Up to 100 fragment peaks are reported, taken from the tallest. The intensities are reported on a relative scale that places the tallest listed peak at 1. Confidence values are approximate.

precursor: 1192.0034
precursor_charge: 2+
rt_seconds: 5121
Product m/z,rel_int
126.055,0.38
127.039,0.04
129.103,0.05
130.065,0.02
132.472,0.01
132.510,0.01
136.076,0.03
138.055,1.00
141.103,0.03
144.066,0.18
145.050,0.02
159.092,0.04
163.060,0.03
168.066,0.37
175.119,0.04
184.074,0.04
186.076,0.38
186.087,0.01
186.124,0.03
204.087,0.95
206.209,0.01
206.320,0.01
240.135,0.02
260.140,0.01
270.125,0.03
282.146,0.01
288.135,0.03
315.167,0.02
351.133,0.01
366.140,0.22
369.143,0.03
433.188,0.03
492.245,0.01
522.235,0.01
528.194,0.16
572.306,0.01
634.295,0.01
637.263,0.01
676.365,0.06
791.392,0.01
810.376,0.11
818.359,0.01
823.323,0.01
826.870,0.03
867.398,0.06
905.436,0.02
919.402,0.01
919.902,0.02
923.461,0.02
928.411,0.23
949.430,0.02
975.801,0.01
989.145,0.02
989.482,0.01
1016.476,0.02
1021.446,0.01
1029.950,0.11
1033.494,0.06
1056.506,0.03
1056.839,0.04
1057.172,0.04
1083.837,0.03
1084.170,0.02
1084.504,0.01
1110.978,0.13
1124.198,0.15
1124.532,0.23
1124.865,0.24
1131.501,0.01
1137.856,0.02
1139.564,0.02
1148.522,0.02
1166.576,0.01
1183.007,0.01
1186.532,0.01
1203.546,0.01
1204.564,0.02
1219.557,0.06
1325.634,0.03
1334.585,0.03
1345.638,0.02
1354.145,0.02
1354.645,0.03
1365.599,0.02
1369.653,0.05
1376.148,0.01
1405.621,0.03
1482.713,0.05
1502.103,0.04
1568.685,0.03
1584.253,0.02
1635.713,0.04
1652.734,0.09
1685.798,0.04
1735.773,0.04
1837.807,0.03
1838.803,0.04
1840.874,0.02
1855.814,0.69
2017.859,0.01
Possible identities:
* WTYADADQNDALN(+730.26)R [good]
Mods: an N-glycan of composition HexNAc2Hex2 on N13 | Elemental formula: C98H147N23O46 | Monoisotopic mass: 2381.9871 Da | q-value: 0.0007 | Order taken from the database: W1-T2, Y3-A4, A6-D7, Q8-N13
Peak assignments: 136.076 is Y immonium | 138.055 is HexNAc fragment | 144.066 is HexNAc fragment | 159.092 is W immonium | 168.066 is HexNAc-2H2O | 175.119 is y1+ | 186.076 is HexNAc-H2O | 204.087 is HexNAc | 260.140 is a2+ | 270.125 is b2-H2O+ | 288.135 is b2+ | 366.140 is HexHexNAc | 433.188 is b3-H2O+ | 522.235 is b4+ | 528.194 is Hex2HexNAc | 637.263 is b5+ | 823.323 is b7+ | 826.870 is Y0++ | 928.411 is y8-NH3+ | 1016.476 is y9+ | 1029.950 is Y2++ | 1110.978 is Y3++ | 1131.501 is y10+ | 1365.599 is y12+ | 1652.734 is Y0+ | 1855.814 is Y1+

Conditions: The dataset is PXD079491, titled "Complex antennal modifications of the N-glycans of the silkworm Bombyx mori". Source species: Bombyx mori. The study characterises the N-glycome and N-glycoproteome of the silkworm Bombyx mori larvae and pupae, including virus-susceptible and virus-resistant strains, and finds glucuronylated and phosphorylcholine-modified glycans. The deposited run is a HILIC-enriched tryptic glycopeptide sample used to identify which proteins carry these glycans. Experimental condition: extract: HILIC glycopeptide enrichment, trypsin in-solution digest. Cleavage enzyme: trypsin. Fragmentation by HCD; spectra measured on Q Exactive HF.